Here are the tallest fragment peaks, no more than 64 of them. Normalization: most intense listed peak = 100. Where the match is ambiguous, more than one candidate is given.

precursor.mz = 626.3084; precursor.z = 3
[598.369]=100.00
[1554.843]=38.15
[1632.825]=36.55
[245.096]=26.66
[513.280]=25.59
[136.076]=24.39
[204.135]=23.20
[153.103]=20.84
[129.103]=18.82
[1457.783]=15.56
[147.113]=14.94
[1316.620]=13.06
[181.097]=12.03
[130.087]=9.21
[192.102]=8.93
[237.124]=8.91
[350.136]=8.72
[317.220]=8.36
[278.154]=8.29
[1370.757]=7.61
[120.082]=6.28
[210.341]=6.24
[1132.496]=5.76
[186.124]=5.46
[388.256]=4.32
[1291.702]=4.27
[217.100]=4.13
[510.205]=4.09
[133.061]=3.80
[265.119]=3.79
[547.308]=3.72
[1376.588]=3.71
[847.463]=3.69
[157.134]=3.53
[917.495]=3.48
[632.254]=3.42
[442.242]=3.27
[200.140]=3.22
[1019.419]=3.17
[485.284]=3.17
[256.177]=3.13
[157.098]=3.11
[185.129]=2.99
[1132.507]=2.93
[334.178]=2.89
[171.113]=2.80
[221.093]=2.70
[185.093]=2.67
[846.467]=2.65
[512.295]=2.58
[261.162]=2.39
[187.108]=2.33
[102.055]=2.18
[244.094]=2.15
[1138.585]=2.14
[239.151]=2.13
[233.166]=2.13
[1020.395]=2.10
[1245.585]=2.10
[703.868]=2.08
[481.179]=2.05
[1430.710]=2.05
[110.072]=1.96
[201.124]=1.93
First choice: PM(ox)PEDGYRGEDIIAIGK
Confidence: fairly high
Theoretical neutral mass: 1875.9037 Da
Explained intensity: 37%
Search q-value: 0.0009
Organism: Bacillus subtilis
Neutral mass: 1875.903 Da
Peak identities: 1632.83: y15+, 245.10: b2+, 136.08: Y immonium, 204.14: y2+, 129.10: y1-H2O+, 147.11: y1+, 181.10: b2-CH4SO+, 130.09: y1-NH3+, 317.22: y3+, 186.12: y2-H2O+, 388.26: y4+, 1291.70: y12+, 217.10: a2+, 1376.59: b12+, 632.25: b11++, 1019.42: b9+, 187.11: y2-NH3+, 102.06: E immonium, 703.87: y13++

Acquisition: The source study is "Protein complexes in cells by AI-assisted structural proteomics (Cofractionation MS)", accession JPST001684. The sample was prepared from Bacillus subtilis subsp. subtilis str. 168. Conditions of this sample: strain: 168. Protein cleavage by trypsin. Data were collected on Q Exactive.